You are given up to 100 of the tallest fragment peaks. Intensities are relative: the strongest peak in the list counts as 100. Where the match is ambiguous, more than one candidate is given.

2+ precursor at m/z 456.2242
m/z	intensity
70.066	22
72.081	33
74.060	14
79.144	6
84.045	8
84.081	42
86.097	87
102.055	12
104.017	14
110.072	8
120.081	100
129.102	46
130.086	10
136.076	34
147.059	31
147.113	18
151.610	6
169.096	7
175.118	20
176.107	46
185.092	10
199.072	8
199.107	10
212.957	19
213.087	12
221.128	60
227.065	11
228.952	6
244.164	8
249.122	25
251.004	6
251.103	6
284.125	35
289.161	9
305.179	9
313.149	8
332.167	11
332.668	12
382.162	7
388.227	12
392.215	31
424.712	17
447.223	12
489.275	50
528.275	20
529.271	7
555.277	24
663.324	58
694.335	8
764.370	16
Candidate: FTC(+71.04)TVNR
ID confidence: 99%
Other possibilities: n/a
Calculated mass: 910.4331 Da
Error: +0.8 ppm
Bonds covered: 6 of 6
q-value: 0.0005
Observed mass: 910.434 Da
Residues the ladder does not order: none
Peak identities:
72.081 immonium V
74.060 immonium T
120.081 immonium F
175.118 y1
221.128 a2
249.122 b2
289.161 y2
332.167 y5^2+
388.227 y3
489.275 y4
663.324 y5
764.370 y6

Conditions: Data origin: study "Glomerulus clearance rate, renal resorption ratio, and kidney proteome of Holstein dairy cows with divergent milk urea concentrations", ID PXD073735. organism=Bos taurus. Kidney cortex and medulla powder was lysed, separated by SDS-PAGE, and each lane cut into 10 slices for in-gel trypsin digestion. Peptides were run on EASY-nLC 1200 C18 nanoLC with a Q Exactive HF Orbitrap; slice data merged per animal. Sample conditions: strain: German Holstein; material: kidney cortex and medulla; medium: total mixed ration, 15% crude protein. Proteolysis: trypsin. The mass spectrometer used for acquisition was Q Exactive HF.